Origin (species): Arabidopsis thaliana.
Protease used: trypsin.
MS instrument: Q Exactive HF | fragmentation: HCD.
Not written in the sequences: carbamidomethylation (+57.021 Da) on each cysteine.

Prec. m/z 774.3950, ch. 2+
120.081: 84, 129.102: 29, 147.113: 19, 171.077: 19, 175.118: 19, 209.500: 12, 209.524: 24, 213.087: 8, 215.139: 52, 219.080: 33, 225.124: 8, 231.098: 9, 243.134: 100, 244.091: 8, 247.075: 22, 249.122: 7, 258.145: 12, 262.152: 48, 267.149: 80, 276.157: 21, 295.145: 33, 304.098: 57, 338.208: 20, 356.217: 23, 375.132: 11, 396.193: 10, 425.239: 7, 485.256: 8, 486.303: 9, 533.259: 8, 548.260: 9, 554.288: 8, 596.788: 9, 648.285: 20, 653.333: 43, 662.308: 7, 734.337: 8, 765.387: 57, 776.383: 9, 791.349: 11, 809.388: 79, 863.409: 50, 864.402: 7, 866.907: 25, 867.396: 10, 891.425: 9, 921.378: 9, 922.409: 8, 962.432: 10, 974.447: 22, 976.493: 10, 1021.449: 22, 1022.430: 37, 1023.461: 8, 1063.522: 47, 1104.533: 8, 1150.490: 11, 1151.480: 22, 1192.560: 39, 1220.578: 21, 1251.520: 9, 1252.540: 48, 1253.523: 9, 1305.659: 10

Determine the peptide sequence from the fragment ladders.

At charge 2+, a precursor m/z of 774.3950 gives a neutral mass of 1546.775 Da.

From the C-terminus, the y series, with water plus one proton (19.018) as its origin:
y1 147.113: +128.095 = K
y2 276.157: +129.044 = E
y4 533.259: +257.102 = possibly A + W, or C(+57.02) + P, or E + Q (order not shown)
y5 648.285: +115.026 = D
y6 776.383: +128.098 = K
y7 863.409: +87.026 = S
y8 976.493: +113.084 = L/I
y9 1063.522: +87.029 = S
y10 1192.560: +129.038 = E
y11 1305.659: +113.099 = L/I
Going from the last y ion to the whole peptide (MH+): 242.12 = possibly E + L/I, or K + N (order not shown)

b series, read from the N-terminus, beginning at a proton (1.007):
b2 243.134: +242.127 = possibly E + L/I, or K + N (order not shown)
b3 356.217: +113.083 = L/I
b4 485.256: +129.039 = E

Result: (242.127 Da)LESLSKD(257.102 Da)EK, incomplete where a mass is shown. Any L could be I.

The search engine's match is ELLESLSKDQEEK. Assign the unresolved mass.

242.127: EL, 242.127 by calculation
257.102: QE, 257.101 by calculation
The peptide's calculated mass is 1546.773 Da.

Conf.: 0.99
Ions assigned: y1-H2O+ (129.102), y1+ (147.113), a2+ (215.139), b2-H2O+ (225.124), b2+ (243.134), y2-H2O+ (258.145), y2+ (276.157), b3-H2O+ (338.208), b3+ (356.217), b4+ (485.256), y4+ (533.259), b5-H2O+ (554.288), y10++ (596.788), y5+ (648.285), y11++ (653.333), p-H2O++ (765.387), y6+ (776.383), y7+ (863.409), y8+ (976.493), y9+ (1063.522), y10+ (1192.560), y11+ (1305.659)
Apparently also in the isolation window: FFTETEENNQMR [z=2] - y1+ (175.118), b2+ (295.145), b3+ (396.193), y4+ (548.260), y5+ (662.308), y6+ (791.349), y10+ (1251.520)